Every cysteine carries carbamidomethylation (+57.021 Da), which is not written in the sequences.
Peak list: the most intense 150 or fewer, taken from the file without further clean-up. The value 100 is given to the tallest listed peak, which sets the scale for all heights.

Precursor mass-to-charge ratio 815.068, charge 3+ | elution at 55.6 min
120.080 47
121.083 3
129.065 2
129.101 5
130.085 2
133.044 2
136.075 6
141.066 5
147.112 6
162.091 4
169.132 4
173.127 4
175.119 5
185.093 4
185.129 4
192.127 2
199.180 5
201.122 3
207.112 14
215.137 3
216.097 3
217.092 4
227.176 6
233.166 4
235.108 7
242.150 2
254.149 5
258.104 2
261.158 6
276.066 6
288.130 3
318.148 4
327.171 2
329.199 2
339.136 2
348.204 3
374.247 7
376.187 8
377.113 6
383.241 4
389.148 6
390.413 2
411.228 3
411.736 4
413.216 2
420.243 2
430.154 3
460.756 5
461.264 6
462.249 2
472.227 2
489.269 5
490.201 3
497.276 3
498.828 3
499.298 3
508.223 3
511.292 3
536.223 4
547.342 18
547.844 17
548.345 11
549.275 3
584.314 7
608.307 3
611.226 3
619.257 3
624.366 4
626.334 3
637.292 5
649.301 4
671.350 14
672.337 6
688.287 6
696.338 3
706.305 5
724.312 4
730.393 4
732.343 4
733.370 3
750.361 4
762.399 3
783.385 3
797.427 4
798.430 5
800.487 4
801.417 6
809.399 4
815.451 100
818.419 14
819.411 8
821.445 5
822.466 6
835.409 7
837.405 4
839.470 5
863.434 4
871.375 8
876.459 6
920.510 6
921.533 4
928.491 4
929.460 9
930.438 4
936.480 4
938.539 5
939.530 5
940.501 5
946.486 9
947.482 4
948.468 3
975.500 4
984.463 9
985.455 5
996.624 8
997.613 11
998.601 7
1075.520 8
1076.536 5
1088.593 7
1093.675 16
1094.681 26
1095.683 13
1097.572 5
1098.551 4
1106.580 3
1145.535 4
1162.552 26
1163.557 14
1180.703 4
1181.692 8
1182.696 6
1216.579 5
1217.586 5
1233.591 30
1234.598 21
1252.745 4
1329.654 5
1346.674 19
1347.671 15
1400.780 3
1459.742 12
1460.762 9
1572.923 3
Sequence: FSTCDLFIIIASEQFSSNHVK (confidence 0.99)
Formula: C110H167N27O34S
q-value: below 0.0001
Stretches of unproven order: F1-S2, T3-D5, H19-V20
Peak assignments: 147.112 y1+; 383.241 y3+; 192.127 y3++; 497.276 y4+; 584.314 y5+; 671.350 y6+; 818.419 y7+; 946.486 y8+; 1075.520 y9+; 1162.552 y10+; 1233.591 y11+; 1346.674 y12+; 1459.742 y13+; 730.393 y13++; 235.108 b2+; 611.226 b5+; 724.312 b6+; 871.375 b7+; 984.463 b8+; 129.101 y1-H2O+; 130.085 y1-NH3+; 327.171 y6-H2O++; 929.460 y8-NH3+; 1145.535 y10-NH3+; 1216.579 y11-NH3+; 1329.654 y12-NH3+; 318.148 b3-H2O+; 207.112 a2+; 809.399 precursor-NH3+++; 374.247 int. LFI; 376.187 int. DLF; 377.113 int. TCD; 389.148 int. CDL; 489.269 int. DLFI; 490.201 int. TCDL; 536.223 int. CDLF; 120.080 imm. F; 133.044 imm. C(cam); 121.083 imm. F isotope; 947.482 y8+ isotope; 1163.557 y10+ isotope; 1217.586 y11-NH3+ isotope; 1234.598 y11+ isotope; 1347.671 y12+ isotope

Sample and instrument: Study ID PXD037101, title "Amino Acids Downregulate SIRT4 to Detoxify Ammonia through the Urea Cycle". Species: Mus musculus. The proteins had been digested by trypsin. Spectra were acquired by HCD fragmentation; the instrument was Orbitrap Fusion Lumos.